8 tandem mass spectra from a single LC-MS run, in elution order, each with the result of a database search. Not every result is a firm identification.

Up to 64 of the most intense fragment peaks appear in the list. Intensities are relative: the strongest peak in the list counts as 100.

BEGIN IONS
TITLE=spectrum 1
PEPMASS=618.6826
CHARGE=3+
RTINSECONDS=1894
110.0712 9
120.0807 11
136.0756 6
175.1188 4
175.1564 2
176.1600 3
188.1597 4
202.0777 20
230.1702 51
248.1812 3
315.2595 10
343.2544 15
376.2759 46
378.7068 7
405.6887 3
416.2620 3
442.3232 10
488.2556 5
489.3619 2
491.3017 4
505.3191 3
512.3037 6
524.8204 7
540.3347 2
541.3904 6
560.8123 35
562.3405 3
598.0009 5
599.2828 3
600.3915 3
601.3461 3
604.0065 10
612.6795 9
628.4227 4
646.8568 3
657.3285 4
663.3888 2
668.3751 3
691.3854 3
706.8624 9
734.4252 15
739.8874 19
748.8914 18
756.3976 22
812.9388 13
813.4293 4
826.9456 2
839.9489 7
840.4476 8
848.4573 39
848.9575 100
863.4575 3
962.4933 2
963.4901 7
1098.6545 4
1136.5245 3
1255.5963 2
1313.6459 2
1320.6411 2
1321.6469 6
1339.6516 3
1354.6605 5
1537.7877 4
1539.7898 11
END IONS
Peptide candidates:
#1 [TMT6plex]-IVVSQGLGDATADK[TMT6plex] with a sodium ion in place of a proton (+21.982 Da) (unlocalised) [0.90]
Protein: Large ribosomal subunit protein uL5 (rplE, A0A1Z3W7G2); Position in protein: 37-50
Assigned peaks:
y1: 376.2759
y2: 491.3017
y3: 562.3405
y4: 663.3888
y5: 734.4252
y11: 1313.6459
y11²⁺: 657.3285
y12²⁺: 706.8624
y13²⁺: 756.3976
b1: 343.2544
b2: 442.3232
b3: 541.3904
b4: 628.4227
a1: 315.2595
prec-H2O³⁺: 612.6795
whole tag: 230.1702

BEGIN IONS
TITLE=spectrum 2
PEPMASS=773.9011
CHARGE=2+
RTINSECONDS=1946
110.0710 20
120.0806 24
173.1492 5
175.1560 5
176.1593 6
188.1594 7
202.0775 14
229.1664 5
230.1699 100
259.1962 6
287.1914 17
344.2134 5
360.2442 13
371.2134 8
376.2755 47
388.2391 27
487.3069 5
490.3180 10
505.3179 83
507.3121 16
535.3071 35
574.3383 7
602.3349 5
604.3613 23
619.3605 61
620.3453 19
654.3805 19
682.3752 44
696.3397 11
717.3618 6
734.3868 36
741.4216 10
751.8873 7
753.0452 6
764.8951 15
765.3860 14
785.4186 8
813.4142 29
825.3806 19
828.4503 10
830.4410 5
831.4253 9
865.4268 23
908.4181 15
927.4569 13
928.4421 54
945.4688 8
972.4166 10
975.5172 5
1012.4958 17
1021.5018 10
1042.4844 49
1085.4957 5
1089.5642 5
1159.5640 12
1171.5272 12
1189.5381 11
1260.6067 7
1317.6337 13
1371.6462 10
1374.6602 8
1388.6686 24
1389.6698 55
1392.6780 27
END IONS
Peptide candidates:
#1 [TMT6plex]-GTFFMNN[Deamidated]EK[TMT6plex] [0.80]
#2 [TMT6plex]-GTFFMN[Deamidated]NEK[TMT6plex] [0.20]
Assigned peaks under the best match:
y1: 376.2755
y2: 505.3179
y3: 620.3453
y4: 734.3868
y5: 865.4268
y6: 1012.4958
y7: 1159.5640
y8: 1260.6067
b1: 287.1914
b2: 388.2391
b3: 535.3071
b4: 682.3752
b5: 813.4142
b6: 927.4569
b7: 1042.4844
b8: 1171.5272
y2-H2O: 487.3069
y3-H2O: 602.3349
y4-NH3: 717.3618
a1: 259.1962
a2: 360.2442
a3: 507.3121
a4: 654.3805
a5: 785.4186
prec-H2O²⁺: 764.8951
prec-NH3²⁺: 765.3860
immonium F: 120.0806
whole tag: 230.1699

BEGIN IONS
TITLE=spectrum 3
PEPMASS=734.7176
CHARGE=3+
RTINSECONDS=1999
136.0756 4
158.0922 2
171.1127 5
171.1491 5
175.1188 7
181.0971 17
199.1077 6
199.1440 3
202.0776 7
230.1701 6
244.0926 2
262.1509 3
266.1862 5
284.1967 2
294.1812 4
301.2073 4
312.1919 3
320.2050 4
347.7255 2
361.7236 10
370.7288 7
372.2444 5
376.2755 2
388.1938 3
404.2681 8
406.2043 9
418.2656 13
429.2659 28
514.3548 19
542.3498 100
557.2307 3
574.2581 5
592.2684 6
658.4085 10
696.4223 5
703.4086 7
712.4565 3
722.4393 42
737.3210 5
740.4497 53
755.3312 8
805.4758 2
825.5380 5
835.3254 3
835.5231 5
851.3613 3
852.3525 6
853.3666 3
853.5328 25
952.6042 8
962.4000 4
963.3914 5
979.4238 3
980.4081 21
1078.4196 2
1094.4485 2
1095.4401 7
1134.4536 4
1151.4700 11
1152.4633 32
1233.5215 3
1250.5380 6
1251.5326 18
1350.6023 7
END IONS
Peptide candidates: no peptide assigned

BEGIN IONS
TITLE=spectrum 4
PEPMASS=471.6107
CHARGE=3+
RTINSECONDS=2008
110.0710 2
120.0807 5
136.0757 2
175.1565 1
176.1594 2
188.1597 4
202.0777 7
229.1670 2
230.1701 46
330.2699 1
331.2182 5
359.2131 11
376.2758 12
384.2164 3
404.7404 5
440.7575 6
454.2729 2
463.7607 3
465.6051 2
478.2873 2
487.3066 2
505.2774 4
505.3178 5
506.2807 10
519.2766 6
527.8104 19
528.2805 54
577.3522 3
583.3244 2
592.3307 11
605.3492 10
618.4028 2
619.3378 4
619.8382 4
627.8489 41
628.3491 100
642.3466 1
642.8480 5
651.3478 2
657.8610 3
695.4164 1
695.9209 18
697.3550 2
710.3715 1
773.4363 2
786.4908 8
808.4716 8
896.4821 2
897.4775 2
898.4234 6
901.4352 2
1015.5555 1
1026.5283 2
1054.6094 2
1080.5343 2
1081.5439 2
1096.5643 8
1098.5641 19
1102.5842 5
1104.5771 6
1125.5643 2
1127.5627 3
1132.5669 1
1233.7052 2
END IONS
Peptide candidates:
#1 [TMT6plex]-EFVPAIEK[TMT6plex], carrying a sodium ion in place of a proton (+21.982 Da) at an undetermined site [0.90]
Protein: Elongation factor G (fusA, A0A1Z3W7D5); Position in protein: 549-556
Assigned peaks:
y1: 376.2758
y5: 808.4716
y5²⁺: 404.7404
y6²⁺: 454.2729
y7: 1054.6094
y7²⁺: 527.8104
b1: 359.2131
b2: 506.2807
b3: 605.3492
b5: 773.4363
a1: 331.2182
a2: 478.2873
a3: 577.3522
prec-H2O³⁺: 465.6051
immonium F: 120.0807
whole tag: 230.1701

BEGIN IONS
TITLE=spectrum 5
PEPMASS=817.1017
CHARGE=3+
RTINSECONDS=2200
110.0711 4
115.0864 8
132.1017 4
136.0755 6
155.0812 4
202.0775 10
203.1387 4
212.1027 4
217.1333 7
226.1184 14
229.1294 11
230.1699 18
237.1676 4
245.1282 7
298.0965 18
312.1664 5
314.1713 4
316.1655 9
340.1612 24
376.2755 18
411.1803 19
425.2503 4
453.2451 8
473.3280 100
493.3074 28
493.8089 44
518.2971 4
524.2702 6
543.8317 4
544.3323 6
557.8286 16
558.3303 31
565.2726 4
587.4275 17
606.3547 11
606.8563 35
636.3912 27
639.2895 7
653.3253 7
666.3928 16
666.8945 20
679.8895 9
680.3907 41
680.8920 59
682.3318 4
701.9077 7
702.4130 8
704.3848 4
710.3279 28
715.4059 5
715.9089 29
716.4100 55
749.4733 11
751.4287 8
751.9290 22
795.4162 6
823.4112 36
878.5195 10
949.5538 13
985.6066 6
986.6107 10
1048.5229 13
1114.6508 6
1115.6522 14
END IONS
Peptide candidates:
#1 C[Carbamidomethyl]HIIDALPQPGGQLAELYPK[TMT6plex] [0.90]
Molecular formula: C108[13C]4H178N27[15N]O31S; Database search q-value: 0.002
Assigned peaks:
y1: 376.2755
y2: 473.3280
y2²⁺: 237.1676
y3: 636.3912
y4: 749.4733
y5: 878.5195
y6: 949.5538
b2: 298.0965
b3: 411.1803
b5: 639.2895
b6: 710.3279
b7: 823.4112
b9: 1048.5229
a6: 682.3318
a7: 795.4162
int PGG: 212.1027
int LAE: 314.1713
int QPGG: 340.1612
int PGGQL: 453.2451
int PQPGGQ: 565.2726
immonium H: 110.0711
immonium Y: 136.0755
whole tag: 230.1699

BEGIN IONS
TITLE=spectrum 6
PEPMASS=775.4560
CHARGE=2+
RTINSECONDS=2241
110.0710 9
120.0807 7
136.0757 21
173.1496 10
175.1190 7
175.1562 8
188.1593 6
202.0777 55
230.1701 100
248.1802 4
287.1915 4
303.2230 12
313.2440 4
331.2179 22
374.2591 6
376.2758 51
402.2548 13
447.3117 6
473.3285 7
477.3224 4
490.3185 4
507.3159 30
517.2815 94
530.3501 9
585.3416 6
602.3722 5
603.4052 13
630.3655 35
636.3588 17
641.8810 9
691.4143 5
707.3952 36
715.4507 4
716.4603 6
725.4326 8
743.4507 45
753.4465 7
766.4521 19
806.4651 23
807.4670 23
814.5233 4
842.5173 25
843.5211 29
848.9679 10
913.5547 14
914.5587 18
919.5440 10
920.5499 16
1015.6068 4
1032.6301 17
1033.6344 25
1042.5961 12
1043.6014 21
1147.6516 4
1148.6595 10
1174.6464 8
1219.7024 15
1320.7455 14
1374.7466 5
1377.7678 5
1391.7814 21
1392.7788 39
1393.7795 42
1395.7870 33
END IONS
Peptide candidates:
#1 [TMT6plex]-TADLLVAEMK[TMT6plex] selected as M+1 [0.99]
Molecular formula: C63[13C]8H123N13[15N]2O20S; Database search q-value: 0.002; Protein: Glutathione hydrolase proenzyme (ggt, A0AAD0YZQ9); Position in protein: 230-239
Assigned peaks:
y1: 376.2758
y2: 507.3159
y3: 636.3588
y4: 707.3952
y5: 806.4651
y6: 919.5440
y7: 1032.6301
y8: 1147.6516
b1: 331.2179
b2: 402.2548
b3: 517.2815
b4: 630.3655
b5: 743.4507
b6: 842.5173
b7: 913.5547
b8: 1042.5961
y7-NH3: 1015.6068
b5-H2O: 725.4326
a1: 303.2230
a2: 374.2591
a4: 602.3722
a5: 715.4507
a6: 814.5233
whole tag: 230.1701
a5 isotope: 716.4603
y5 isotope: 807.4670
b6 isotope: 843.5211
b7 isotope: 914.5587
y6 isotope: 920.5499
y7 isotope: 1033.6344
b8 isotope: 1043.6014
y8 isotope: 1148.6595

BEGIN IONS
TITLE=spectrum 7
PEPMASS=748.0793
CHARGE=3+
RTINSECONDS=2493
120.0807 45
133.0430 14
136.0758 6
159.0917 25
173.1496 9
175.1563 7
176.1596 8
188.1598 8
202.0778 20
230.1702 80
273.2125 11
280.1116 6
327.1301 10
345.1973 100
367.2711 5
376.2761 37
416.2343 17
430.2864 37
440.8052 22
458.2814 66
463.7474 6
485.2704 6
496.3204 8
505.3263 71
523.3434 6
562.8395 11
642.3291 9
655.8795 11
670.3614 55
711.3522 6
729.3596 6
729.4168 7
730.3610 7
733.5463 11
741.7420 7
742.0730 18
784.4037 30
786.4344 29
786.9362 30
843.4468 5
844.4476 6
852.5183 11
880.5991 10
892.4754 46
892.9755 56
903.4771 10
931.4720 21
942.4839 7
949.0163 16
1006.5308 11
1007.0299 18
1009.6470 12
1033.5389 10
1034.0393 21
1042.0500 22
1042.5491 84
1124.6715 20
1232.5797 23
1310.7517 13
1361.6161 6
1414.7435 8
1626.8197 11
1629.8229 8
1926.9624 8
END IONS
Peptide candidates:
#1 [TMT6plex]-DLPDNFWDEFK[TMT6plex]K[TMT6plex] selected as M+1 [0.99]
Molecular formula: C97[13C]12H160N19[15N]3O28; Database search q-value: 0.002; Protein: DUF2059 domain-containing protein (EU348_13885, A0A411DPI8); Position in protein: 55-66
Assigned peaks:
y1: 376.2761
y2²⁺: 367.2711
y3: 880.5991
y3²⁺: 440.8052
y4: 1009.6470
y4²⁺: 505.3263
y5: 1124.6715
y5²⁺: 562.8395
y6: 1310.7517
y6²⁺: 655.8795
y7²⁺: 729.4168
y8²⁺: 786.4344
y10²⁺: 892.4754
y11²⁺: 949.0163
b1: 345.1973
b2: 458.2814
b4: 670.3614
b5: 784.4037
b6: 931.4720
b8: 1232.5797
b9: 1361.6161
y4-H2O²⁺: 496.3204
a2: 430.2864
a6: 903.4771
prec-H2O³⁺: 741.7420
prec-NH3³⁺: 742.0730
int PDN: 327.1301
immonium F: 120.0807
immonium W: 159.0917
whole tag: 230.1702
y8²⁺ isotope: 786.9362
y10²⁺ isotope: 892.9755

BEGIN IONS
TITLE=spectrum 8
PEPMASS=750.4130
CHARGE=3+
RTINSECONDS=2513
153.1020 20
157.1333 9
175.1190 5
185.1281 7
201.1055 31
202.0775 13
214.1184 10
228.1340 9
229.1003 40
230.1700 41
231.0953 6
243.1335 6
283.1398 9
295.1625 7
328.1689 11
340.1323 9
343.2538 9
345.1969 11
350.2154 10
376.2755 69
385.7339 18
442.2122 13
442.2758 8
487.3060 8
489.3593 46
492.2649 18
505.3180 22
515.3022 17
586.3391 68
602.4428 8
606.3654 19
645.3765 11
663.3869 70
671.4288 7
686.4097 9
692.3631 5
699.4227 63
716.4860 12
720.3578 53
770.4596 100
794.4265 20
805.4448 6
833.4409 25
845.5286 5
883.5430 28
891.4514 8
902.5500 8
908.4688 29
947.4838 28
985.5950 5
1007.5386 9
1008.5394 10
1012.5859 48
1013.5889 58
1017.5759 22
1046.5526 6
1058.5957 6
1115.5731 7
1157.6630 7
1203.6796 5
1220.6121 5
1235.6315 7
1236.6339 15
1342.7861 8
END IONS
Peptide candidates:
#1 [TMT6plex]-DGLAIAIEPMVNMGTEK[TMT6plex] selected as M+2 [0.99]
Molecular formula: C92[13C]8H169N21[15N]2O30S2; Protein: Methionine aminopeptidase (map, A0A411DTG9); Position in protein: 194-210
Assigned peaks:
y1: 376.2755
y2: 505.3180
y3: 606.3654
y4: 663.3869
y5: 794.4265
y6: 908.4688
y7: 1007.5386
y9: 1235.6315
b1: 345.1969
b3: 515.3022
b4: 586.3391
b5: 699.4227
b6: 770.4596
b7: 883.5430
b8: 1012.5859
y4-H2O: 645.3765
y6-NH3: 891.4514
a3: 487.3060
a5: 671.4288
int LA-CO: 157.1333
int LA: 185.1281
int PM-CO: 201.1055
int VN: 214.1184
int PM: 229.1003
int TE: 231.0953
int IE: 243.1335
int PMV: 328.1689
int PMVN: 442.2122
whole tag: 230.1700
y7 isotope: 1008.5394
b8 isotope: 1013.5889
y9 isotope: 1236.6339

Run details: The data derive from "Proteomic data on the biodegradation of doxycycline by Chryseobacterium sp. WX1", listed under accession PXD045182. Organism: Chryseobacterium sp. P567. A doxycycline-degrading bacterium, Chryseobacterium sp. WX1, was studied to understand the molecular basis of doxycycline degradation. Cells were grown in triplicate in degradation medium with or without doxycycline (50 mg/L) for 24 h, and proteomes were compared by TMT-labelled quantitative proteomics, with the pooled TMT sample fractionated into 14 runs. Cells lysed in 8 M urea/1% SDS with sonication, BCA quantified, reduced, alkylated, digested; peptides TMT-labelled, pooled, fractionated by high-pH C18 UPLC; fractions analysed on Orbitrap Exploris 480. The peptides result from digestion with trypsin. The fragmentation method was HCD, and the measurements were made on Orbitrap Exploris 480.